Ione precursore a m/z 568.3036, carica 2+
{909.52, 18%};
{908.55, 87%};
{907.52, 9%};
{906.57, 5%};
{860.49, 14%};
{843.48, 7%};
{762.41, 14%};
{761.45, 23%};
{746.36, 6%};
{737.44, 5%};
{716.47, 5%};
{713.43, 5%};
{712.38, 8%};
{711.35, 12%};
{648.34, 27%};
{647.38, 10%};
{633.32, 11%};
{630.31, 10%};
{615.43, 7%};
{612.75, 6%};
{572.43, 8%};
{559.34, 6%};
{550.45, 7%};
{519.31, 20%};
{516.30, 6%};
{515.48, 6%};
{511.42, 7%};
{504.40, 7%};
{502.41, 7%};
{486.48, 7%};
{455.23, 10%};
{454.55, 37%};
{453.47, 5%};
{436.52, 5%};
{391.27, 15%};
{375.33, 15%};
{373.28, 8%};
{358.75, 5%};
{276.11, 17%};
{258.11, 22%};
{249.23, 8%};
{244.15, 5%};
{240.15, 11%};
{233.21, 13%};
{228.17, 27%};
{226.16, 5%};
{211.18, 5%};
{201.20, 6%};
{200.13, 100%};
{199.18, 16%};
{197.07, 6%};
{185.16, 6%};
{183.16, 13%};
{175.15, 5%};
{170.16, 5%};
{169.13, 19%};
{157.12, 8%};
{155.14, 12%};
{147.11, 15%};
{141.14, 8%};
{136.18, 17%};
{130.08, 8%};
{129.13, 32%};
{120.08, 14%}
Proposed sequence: NIFIEKDEK
Estimated probability: 99%
Elemental formula: C51H82N12O17
Calculated mass: 1134.5921 Da
Protein: 6-phosphogluconate dehydrogenase, decarboxylating (gnd, P57208)
Position in protein: 236-244
Annotation:
120.08  imm F
129.13  y1-H2O
147.11  y1
200.13  a2
211.18  b2-NH3
228.17  b2
258.11  y2-H2O
276.11  y2
375.33  b3
391.27  y3
454.55  y7++
511.42  y8++
519.31  y4
559.34  prec-H2O++
630.31  y5-H2O
648.34  y5
761.45  y6
762.41  y6 13C
843.48  b7-NH3
860.49  b7
908.55  y7
909.52  y7 13C

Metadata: Taxon: Buchnera aphidicola str. APS (Acyrthosiphon pisum). Sample details: strain: APS (symbiont of Acyrthosiphon pisum); material: Buchnera cells isolated from pea aphids; host: Acyrthosiphon pisum line LSR1, 4th instar. The protein sample was treated with trypsin for digestion. Data acquired on Orbitrap Fusion. Fragment m/z values are accurate only to about 0.5.